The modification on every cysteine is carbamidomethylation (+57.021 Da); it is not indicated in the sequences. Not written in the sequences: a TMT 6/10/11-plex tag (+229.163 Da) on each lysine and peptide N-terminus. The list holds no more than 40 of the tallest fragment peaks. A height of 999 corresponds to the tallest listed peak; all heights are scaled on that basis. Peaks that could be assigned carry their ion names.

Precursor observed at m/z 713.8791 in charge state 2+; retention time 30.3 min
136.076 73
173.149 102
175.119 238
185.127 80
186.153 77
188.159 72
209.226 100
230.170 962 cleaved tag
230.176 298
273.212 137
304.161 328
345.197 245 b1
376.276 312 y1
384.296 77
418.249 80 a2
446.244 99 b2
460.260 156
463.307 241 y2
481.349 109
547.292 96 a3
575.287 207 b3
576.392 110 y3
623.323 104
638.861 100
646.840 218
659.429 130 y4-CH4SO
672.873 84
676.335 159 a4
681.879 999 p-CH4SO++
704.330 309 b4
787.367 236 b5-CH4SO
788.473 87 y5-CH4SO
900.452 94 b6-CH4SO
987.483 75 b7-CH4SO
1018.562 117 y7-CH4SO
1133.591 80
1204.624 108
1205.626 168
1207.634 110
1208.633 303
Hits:
1. DTEEM[+15.9949]LSK (confident)
Modified residues: oxidation on M5; Calculated monoisotopic mass: 1425.7427 Da; Backbone bonds with an ion: 7 of 7; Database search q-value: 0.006; Source protein: Charged multivesicular body protein 4b (CHMP4B, Q9H444); Residues: 31-38; Protein's organism: Homo sapiens; Precursor neutral mass: 1425.744 Da; Stretches of unproven order: none

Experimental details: Organism(s): Homo sapiens. Conditions of this sample: run type: fraction series; material: cells; fraction: 2. Enzymatic digestion was performed using trypsin. Fragment spectra were generated by HCD and measured on Q Exactive HF.